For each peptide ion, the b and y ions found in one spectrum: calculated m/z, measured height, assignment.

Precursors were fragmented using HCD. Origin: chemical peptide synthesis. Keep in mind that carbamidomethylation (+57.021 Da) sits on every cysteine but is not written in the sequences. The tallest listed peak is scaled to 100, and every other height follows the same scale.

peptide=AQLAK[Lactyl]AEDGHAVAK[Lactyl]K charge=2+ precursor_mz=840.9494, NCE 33
147.11(8) [y1]
200.10(100) [b2]
313.19(57) [b3]
347.23(23) [y2]
384.22(19) [b4]
418.27(28) [y3]
517.33(13) [y4]
549.28(2) [y10^2]
584.34(8) [b5]
588.37(19) [y5]
649.34(12) [y11^2]
655.38(4) [b6]
684.86(12) [y12^2]
725.43(9) [y6]
741.40(12) [y13^2]
782.45(26) [y7]
897.48(21) [y8]
1026.52(34) [y9]
1093.53(5) [b10]
1097.56(79) [y10]
1164.56(13) [b11]
1263.63(11) [b12]
1297.67(48) [y11]
1334.67(7) [b13]
1368.71(43) [y12]
1481.80(20) [y13]
1534.79(2) [b14]

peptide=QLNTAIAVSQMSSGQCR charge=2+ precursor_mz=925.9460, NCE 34
175.12(33) [y1]
242.15(20) [b2]
528.28(9) [b5]
694.29(13) [y6]
825.33(15) [y7]
953.39(12) [y8]
1040.42(100) [y9]
1139.49(50) [y10]
1210.53(99) [y11]
1323.61(64) [y12]
1394.65(28) [y13]
1495.70(8) [y14]
1609.74(24) [y15]

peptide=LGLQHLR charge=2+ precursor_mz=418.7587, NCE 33
171.11(25) [b2]
175.12(62) [y1]
277.16(5) [y4^2]
284.20(4) [b3]
288.20(31) [y2]
333.71(10) [y5^2]
362.22(31) [y6^2]
425.26(69) [y3]
549.31(7) [b5]
553.32(75) [y4]
666.40(31) [y5]
723.43(100) [y6]

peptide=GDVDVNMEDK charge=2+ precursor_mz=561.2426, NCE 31
147.11(100) [y1]
173.06(16) [b2]
262.14(32) [y2]
272.12(16) [b3]
368.17(11) [y6^2]
387.15(21) [b4]
391.18(30) [y3]
522.22(23) [y4]
636.27(22) [y5]
735.33(30) [y6]
850.36(78) [y7]
949.43(6) [y8]

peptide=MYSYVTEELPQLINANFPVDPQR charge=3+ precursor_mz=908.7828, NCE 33
175.12(8) [y1]
295.11(10) [b2]
303.18(1) [y2]
356.19(7) [y6^2]
382.14(8) [b3]
400.23(100) [y3]
429.73(1) [y7^2]
515.26(7) [y4]
545.21(1) [b4]
614.33(3) [y5]
644.27(5) [b5]
711.38(54) [y6]
804.93(1) [y14^2]
858.45(14) [y7]
874.37(1) [b7]
972.49(18) [y8]
1003.41(4) [b8]
1043.53(12) [y9]
1116.49(7) [b9]
1157.57(32) [y10]
1270.65(10) [y11]
1341.60(2) [b11]
1383.74(4) [y12]
1608.85(6) [y14]

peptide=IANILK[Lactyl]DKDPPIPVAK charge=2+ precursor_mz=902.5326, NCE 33
147.11(7) [y1]
185.13(9) [b2]
218.15(29) [y2]
299.17(45) [b3]
317.22(5) [y3]
412.26(25) [b4]
414.27(85) [y4]
525.34(5) [b5]
527.36(2) [y5]
542.31(2) [b9^2]
590.83(3) [b10^2]
624.41(5) [y6]
639.36(4) [b11^2]
640.37(4) [y11^2]
696.91(4) [y12^2]
721.46(100) [y7]
725.46(7) [b6]
744.43(1) [b13^2]
810.47(5) [y14^2]
836.49(4) [y8]
840.48(5) [b7]
845.99(2) [y15^2]
964.58(6) [y9]
968.58(2) [b8]
1079.61(16) [y10]
1083.60(59) [b9]
1180.66(6) [b10]
1277.71(3) [b11]
1279.73(18) [y11]
1390.79(20) [b12]
1392.81(16) [y12]
1505.89(2) [y13]
1586.92(2) [b14]

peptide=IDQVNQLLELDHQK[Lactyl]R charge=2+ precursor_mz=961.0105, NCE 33
175.12(21) [y1]
229.12(12) [b2]
357.18(73) [b3]
375.24(15) [y2]
456.25(14) [b4]
503.29(19) [y3]
570.29(10) [b5]
612.34(3) [y9^2]
640.35(100) [y4]
676.37(1) [y10^2]
698.35(15) [b6]
733.39(9) [y11^2]
755.38(32) [y5]
782.93(7) [y12^2]
811.43(9) [b7]
846.96(5) [y13^2]
868.46(42) [y6]
904.47(5) [y14^2]
924.51(3) [b8]
997.51(58) [y7]
1053.56(2) [b9]
1110.59(83) [y8]
1223.67(52) [y9]
1351.73(22) [y10]
1418.73(1) [b12]
1465.78(52) [y11]
1546.79(2) [b13]
1564.84(9) [y12]